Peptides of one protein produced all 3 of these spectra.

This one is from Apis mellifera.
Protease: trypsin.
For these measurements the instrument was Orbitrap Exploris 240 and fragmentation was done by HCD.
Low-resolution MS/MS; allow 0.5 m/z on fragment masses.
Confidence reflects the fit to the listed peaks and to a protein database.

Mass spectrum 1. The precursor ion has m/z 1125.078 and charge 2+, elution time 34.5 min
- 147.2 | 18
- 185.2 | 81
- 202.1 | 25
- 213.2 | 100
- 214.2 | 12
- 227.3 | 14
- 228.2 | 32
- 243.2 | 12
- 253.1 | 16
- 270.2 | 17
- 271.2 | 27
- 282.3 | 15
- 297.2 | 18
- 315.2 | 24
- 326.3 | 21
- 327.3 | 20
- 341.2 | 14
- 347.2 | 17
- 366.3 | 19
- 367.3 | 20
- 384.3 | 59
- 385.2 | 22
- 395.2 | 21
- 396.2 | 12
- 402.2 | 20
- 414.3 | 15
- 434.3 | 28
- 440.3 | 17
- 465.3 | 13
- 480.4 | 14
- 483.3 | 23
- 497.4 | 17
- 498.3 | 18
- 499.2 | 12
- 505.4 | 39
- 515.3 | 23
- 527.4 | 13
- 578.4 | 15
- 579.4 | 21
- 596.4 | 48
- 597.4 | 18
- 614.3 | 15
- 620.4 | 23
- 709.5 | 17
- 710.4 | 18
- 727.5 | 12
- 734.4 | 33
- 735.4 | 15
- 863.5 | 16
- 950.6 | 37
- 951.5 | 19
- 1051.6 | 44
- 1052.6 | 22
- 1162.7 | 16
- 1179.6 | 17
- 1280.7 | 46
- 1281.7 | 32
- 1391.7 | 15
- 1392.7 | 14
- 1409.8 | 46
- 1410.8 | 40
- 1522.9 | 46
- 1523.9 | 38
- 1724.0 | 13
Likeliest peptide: IVINSSIIETQTSENDASSIK [0.99]
Peak identities: y1 = 147.2, a2 = 185.2, b2 = 213.2, y2-NH3 = 243.2, b3 = 326.3, y3 = 347.2, y4 = 434.3, b4 = 440.3, y5 = 505.4, b5 = 527.4, b6-H2O = 596.4, b6 = 614.3, y6 = 620.4, b7-H2O = 709.5, b7-NH3 = 710.4, b7 = 727.5, y7 = 734.4, y7 13C = 735.4, y8 = 863.5, y9 = 950.6, y10 = 1051.6, y10 13C = 1052.6, y11-NH3 = 1162.7, y11 = 1179.6, y12 = 1280.7, y12 13C = 1281.7, y13-H2O = 1391.7, y13 = 1409.8, y13 13C = 1410.8, y14 = 1522.9, y14 13C = 1523.9

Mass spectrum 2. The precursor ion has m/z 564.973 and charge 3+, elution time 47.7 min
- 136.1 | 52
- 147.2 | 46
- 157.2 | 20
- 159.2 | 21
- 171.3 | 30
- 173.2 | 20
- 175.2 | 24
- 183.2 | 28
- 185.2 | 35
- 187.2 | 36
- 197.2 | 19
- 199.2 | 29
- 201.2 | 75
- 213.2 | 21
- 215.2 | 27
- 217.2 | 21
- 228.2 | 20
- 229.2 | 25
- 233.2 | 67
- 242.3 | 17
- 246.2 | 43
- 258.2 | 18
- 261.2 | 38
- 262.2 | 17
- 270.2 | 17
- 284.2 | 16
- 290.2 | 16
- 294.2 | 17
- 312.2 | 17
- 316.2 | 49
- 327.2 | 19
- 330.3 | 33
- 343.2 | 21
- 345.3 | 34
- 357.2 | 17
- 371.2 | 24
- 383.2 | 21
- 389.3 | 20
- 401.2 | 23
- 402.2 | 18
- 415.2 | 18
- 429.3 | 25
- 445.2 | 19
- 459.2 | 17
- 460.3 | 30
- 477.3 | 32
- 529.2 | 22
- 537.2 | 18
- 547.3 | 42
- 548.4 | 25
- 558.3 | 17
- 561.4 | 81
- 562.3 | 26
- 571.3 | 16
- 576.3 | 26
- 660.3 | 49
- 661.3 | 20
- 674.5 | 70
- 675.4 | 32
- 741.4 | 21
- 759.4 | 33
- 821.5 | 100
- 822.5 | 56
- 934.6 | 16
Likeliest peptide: IGAESSDVIFLTDVVK [0.99]
Peak identities: y1 = 147.2, b2 = 171.3, y3^2 = 173.2, y2-H2O = 228.2, y2-NH3 = 229.2, b3 = 242.3, y2 = 246.2, a4 = 343.2, y3 = 345.3, b4 = 371.2, y4 = 460.3, y5 = 561.4, y5 13C = 562.3, b7 = 660.3, b7 13C = 661.3, y6 = 674.5, y6 13C = 675.4, b8-H2O = 741.4, b8 = 759.4, y7 = 821.5, y7 13C = 822.5, y8 = 934.6

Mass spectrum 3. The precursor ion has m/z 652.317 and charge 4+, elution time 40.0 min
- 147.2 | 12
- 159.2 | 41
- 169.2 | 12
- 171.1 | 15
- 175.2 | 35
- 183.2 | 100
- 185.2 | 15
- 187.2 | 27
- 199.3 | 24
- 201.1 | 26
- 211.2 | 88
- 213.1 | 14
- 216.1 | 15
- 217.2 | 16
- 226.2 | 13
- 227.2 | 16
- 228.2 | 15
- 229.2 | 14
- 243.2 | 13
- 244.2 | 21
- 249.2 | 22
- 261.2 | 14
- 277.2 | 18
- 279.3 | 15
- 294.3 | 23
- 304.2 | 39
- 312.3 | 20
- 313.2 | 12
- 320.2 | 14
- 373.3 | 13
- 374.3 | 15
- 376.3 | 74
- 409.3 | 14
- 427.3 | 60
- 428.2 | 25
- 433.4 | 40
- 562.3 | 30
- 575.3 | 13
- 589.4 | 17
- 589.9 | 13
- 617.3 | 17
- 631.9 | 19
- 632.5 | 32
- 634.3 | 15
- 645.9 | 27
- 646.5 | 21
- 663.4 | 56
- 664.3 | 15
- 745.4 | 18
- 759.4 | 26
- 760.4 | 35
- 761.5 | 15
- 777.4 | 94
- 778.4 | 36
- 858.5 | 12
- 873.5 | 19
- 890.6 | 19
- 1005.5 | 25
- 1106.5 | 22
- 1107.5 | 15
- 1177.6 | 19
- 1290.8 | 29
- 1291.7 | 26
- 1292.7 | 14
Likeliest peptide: KDEEDKIDGFIPITDINTEEER [0.99]
Peak identities: y1 = 175.2, b3^2 = 187.2, a2 = 216.1, y3^2 = 217.2, b2-H2O = 226.2, b2-NH3 = 227.2, b2 = 244.2, y2 = 304.2, b3 = 373.3, y3 = 433.4, y4 = 562.3, b10^2 or a5 = 589.4, b5 = 617.3, b11^2 = 645.9, y5 = 663.4, y5 13C = 664.3, b6 = 745.4, y6-H2O = 759.4, y6-NH3 = 760.4, y6-NH3 13C = 761.5, y6 = 777.4, y6 13C = 778.4, b7 = 858.5, y7 = 890.6, y8 = 1005.5, y9 = 1106.5, y9 13C = 1107.5, b10 = 1177.6, b11 = 1290.8, b11 13C = 1291.7

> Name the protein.
Enolase-phosphatase E1 (LOC411809, A0A7M7L4F2).

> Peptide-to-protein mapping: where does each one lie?
KDEEDKIDGFIPITDINTEEER (72-93), IGAESSDVIFLTDVVK (203-218), IVINSSIIETQTSENDASSIK (510-530).

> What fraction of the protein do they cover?
Coverage: 59 of 743 residues, 8%.